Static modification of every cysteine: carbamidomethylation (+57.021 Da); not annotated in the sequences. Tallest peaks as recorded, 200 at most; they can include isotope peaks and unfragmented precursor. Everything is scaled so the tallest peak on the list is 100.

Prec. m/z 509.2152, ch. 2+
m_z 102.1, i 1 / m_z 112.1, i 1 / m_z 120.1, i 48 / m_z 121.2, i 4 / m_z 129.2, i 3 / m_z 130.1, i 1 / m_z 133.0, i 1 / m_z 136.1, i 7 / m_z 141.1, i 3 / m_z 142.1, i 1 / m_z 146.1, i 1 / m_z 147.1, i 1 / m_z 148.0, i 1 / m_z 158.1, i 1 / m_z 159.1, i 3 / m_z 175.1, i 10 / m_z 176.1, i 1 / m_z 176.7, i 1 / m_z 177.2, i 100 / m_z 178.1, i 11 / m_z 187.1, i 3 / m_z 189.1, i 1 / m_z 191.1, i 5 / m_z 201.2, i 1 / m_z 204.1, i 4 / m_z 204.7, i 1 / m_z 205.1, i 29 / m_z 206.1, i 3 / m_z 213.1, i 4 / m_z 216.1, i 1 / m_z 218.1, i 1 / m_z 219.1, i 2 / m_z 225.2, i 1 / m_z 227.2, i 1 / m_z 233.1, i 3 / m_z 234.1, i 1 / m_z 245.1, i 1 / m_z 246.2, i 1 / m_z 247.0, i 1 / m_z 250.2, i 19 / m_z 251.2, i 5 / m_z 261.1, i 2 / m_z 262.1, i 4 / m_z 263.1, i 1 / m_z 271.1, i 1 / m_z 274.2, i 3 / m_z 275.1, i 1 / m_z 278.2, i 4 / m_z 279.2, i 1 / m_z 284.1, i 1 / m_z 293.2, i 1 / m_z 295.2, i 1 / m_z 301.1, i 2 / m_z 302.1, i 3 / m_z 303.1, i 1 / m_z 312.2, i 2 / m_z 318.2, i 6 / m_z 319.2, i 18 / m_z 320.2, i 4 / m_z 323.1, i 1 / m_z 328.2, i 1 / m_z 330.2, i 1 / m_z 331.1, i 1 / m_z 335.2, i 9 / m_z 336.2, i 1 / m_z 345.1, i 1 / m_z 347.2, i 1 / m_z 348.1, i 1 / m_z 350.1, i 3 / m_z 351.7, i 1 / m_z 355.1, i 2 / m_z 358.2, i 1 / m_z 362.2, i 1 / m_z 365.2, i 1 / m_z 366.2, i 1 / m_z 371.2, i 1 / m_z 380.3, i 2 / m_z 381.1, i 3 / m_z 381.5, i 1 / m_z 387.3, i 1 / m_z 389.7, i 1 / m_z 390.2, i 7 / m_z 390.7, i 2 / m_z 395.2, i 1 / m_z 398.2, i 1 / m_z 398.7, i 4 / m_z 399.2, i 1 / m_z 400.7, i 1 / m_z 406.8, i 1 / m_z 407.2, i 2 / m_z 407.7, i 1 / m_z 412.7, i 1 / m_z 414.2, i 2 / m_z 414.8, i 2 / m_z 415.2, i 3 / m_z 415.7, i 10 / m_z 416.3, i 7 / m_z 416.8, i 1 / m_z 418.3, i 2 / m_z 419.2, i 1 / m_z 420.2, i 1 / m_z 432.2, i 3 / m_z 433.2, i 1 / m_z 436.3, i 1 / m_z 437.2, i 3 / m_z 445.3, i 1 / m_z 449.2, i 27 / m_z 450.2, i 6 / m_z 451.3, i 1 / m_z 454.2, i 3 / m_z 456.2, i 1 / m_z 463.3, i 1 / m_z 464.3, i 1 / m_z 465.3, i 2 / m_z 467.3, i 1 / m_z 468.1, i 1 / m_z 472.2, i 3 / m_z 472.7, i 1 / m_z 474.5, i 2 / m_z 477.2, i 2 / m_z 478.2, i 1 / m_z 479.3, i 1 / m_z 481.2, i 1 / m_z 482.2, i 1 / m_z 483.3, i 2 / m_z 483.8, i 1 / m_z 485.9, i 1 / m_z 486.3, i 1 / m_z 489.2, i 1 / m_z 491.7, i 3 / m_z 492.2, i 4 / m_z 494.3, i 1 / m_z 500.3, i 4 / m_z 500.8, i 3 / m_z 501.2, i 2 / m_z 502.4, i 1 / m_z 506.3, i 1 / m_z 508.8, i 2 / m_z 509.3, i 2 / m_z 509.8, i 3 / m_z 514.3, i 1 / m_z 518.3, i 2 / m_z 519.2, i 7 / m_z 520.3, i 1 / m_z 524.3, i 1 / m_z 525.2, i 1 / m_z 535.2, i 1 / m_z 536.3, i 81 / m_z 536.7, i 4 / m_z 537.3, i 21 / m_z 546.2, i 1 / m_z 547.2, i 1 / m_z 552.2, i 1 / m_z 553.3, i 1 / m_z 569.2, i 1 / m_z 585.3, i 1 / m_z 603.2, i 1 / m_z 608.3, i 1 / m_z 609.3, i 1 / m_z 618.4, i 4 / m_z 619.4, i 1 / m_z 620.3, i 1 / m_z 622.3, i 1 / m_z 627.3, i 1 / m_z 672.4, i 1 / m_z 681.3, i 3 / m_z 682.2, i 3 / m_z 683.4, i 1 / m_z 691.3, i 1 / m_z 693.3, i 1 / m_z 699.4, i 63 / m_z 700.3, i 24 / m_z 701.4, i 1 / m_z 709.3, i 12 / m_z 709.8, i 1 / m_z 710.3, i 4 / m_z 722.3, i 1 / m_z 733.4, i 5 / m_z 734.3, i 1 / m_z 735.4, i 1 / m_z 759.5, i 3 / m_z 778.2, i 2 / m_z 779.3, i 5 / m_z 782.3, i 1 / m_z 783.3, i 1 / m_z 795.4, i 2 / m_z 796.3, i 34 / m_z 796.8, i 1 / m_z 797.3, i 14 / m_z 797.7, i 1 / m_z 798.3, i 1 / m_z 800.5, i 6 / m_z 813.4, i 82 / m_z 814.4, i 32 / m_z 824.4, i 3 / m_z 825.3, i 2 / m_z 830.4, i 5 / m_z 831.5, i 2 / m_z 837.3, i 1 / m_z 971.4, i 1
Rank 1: GFNYSNCR (99%)
PTMs: only the fixed ones | Elemental formula: C42H60N14O14S | Error: +2.4 ppm | Bond coverage: 6 of 7 | Protein match: Uncharacterized protein (Nmar_0478, A9A188) | Protein's organism: Nitrosopumilus maritimus | Residues the ladder does not order: G1-F2
Fragment assignments: {"175.1": "y1 +R", "335.2": "y2 +C", "449.2": "y3 +N", "536.3": "y4 +S", "699.4": "y5 +Y", "813.4": "y6 +N", "205.1": "b2 +GF", "319.2": "b3 +N", "318.2": "y2-NH3", "432.2": "y3-NH3", "518.3": "y4-H2O", "519.2": "y4-NH3", "681.3": "y5-H2O", "795.4": "y6-H2O", "796.3": "y6-NH3", "187.1": "b2-H2O", "302.1": "b3-NH3", "177.2": "a2", "454.2": "a4", "120.1": "imm F", "136.1": "imm Y", "433.2": "y3-NH3 13C", "450.2": "y3 13C", "520.3": "y4-NH3 13C", "700.3": "y5 13C", "814.4": "y6 13C"}

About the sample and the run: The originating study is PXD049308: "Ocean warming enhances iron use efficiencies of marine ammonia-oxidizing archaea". Species of origin: Nitrosopumilus maritimus SCM1. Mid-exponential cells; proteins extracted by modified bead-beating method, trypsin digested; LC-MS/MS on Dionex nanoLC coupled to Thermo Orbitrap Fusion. Recorded for this sample: strain: SCM1; material: whole cells; medium: trace metal clean medium with 1 mM ammonia. The enzyme used for digestion was trypsin. MS instrument: Orbitrap Fusion. Fragment masses are of low resolution, good to about 0.5 m/z.